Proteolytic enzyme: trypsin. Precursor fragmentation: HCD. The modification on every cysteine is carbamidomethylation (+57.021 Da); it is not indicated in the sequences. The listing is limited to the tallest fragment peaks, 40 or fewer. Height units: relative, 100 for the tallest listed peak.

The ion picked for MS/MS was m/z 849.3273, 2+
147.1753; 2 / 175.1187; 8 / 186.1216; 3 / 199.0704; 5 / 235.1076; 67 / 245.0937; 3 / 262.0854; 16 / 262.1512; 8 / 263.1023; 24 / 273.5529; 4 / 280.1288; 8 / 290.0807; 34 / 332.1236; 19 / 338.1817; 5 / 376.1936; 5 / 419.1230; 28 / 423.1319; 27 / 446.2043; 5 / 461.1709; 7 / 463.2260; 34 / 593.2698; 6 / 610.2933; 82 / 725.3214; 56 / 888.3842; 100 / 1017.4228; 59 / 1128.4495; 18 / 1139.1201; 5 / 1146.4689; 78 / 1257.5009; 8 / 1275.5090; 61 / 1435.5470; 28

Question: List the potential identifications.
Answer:
1. DFCEEEYDFSNSR (99%)

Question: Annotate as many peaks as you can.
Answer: 888.3842 (y7), 610.2933 (y5), 1146.4689 (y9), 235.1076 (a2), 1275.5090 (y10), 1017.4228 (y8), 725.3214 (y6), 290.0807 (internal CE), 463.2260 (y4), 419.1230 (internal CEE), 1435.5470 (y11), 423.1319 (b3), 263.1023 (b2), 1128.4495 (y9-H2O), 262.0854 (internal CE-CO), 175.1187 (y1), 262.1512 (y2), 1257.5009 (y10-H2O), 593.2698 (y5-NH3), 376.1936 (y3), 245.0937 (b2-H2O)

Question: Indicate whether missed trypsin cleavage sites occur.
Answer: Zero.